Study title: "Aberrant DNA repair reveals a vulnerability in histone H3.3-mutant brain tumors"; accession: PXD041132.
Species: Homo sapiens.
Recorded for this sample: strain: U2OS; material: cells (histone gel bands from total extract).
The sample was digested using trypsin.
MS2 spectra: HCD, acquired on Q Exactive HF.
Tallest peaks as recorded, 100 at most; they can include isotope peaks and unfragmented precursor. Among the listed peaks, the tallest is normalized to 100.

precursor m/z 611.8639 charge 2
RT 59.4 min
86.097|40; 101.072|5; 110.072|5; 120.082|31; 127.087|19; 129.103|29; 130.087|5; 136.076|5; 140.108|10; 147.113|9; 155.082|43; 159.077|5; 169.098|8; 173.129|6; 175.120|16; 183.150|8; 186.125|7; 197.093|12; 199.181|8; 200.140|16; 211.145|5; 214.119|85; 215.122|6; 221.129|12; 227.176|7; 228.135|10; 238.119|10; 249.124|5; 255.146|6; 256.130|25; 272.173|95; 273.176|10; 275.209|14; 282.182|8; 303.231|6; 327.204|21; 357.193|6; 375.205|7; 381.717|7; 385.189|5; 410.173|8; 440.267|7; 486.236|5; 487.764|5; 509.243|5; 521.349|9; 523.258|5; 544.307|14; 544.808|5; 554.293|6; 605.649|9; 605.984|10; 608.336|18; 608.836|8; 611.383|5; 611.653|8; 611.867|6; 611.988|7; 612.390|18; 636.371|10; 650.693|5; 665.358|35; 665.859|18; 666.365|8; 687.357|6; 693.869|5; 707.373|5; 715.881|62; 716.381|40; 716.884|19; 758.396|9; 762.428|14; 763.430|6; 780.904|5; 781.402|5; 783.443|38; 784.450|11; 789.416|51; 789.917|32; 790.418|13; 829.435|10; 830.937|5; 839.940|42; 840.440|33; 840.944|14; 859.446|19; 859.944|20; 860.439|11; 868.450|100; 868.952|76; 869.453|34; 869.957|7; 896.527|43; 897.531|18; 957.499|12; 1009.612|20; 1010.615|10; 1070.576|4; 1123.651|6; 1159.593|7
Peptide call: VNILFDFVKK, 99%
PTMs: none; Monoisotopic mass: 1221.7121 Da; Precursor mass error: +0.9 ppm; From protein: Eukaryotic translation initiation factor 5 (EIF5, P55010); Position in protein: 240-249; Order taken from the database: F7-V8
Peaks accounted for: Imm-L/I = 86.097 | Imm-F = 120.082 | y1-H2O = 129.103 | y1-NH3 = 130.087 | y1 = 147.113 | a2 = 186.125 | b2-NH3 = 197.093 | b2 = 214.119 | b2 isotope = 215.122 | y2 = 275.209 | b3 = 327.204 | int(FDF) = 410.173 | int(FDFV) = 509.243 | y4 = 521.349 | int(LFDF) = 523.258 | precursor^2+ = 611.867 | y5 = 636.371 | y6 = 783.443 | y6 isotope = 784.450 | y7 = 896.527 | y7 isotope = 897.531 | y8 = 1009.612 | y8 isotope = 1010.615 | y9 = 1123.651